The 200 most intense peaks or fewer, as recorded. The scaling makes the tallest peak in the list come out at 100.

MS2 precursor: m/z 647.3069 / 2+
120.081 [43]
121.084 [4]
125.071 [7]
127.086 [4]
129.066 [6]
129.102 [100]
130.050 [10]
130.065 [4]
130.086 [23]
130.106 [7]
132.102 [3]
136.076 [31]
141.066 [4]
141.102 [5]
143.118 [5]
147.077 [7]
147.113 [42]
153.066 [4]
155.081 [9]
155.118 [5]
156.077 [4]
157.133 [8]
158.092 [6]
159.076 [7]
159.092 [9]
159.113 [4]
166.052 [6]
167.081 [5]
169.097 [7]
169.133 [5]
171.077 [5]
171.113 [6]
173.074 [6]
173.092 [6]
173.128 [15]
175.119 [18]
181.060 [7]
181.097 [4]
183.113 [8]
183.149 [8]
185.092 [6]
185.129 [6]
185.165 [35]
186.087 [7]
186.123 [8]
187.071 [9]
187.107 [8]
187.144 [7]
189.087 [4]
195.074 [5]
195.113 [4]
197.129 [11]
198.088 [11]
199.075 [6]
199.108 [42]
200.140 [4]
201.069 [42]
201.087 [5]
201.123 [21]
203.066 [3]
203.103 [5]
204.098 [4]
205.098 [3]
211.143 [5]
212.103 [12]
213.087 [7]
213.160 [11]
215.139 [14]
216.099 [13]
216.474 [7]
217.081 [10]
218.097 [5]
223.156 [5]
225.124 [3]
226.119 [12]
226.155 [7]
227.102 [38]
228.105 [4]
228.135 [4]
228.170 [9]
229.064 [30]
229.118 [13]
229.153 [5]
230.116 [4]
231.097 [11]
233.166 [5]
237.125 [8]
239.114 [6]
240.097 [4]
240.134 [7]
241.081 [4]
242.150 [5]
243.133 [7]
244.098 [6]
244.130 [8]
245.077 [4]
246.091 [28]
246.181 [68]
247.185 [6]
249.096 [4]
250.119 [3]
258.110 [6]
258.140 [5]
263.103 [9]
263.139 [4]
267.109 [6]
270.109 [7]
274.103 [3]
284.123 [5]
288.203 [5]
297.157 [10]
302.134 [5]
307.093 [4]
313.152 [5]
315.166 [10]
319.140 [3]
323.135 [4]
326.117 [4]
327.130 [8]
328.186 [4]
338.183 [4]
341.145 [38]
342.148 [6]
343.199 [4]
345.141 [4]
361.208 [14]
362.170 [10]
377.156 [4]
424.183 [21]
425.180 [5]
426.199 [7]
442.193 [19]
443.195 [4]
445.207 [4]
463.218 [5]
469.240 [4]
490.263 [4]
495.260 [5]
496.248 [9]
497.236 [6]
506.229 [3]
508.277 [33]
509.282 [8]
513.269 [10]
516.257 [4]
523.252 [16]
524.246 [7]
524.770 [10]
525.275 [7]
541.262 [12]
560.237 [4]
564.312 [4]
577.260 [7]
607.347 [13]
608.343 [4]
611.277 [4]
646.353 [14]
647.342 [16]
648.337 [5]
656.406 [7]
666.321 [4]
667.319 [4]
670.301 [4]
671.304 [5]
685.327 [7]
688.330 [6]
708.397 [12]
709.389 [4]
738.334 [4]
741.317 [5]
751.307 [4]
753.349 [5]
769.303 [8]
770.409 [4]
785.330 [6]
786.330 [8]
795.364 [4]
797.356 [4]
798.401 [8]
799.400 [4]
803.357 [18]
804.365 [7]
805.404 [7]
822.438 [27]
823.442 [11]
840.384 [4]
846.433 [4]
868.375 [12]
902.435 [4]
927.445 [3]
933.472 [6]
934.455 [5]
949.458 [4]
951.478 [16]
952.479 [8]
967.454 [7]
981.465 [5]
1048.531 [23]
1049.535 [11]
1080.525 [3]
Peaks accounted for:
147.113  y1
246.181  y2
361.208  y3
508.277  y4
607.347  y5
708.397  y6
822.438  y7
951.478  y8
1048.531  y9
524.770  y9++
246.091  b2
129.102  y1-H2O
130.086  y1-NH3
228.170  y2-H2O
229.153  y2-NH3
343.199  y3-H2O
490.263  y4-H2O
805.404  y7-NH3
933.472  y8-H2O
934.455  y8-NH3
516.257  y9-NH3++
229.064  b2-NH3
326.117  b3-NH3
218.097  a2
297.157  NTV-H2O internal
315.166  NTV internal
323.135  NPE-H2O internal
327.130  ENT-H2O internal
341.145  NPE internal
345.141  ENT internal
362.170  VFD internal
442.193  PENT internal
463.218  TVFD internal
541.262  PENTV internal
688.330  PENTVF internal
120.081  imm(F)
121.084  imm(F) isotope
247.185  y2 isotope
342.148  NPE internal isotope
443.195  PENT internal isotope
509.282  y4 isotope
525.275  y9++ isotope
823.442  y7 isotope
952.479  y8 isotope
1049.535  y9 isotope
Interpretation: MNPENTVFDVK (90%)
Modifications: none
Formula: C56H88N14O19S
Monoisotopic mass: 1292.6071 Da
Intensity explained: 38%
Cleavages seen: 9 of 10
Precursor neutral mass: 1292.599 Da
Order not fixed by the main ion series: M1-N2

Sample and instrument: Sample details: organism: Alternaria alternata; material: resting conidia. Digest: trypsin. Measured on Q Exactive.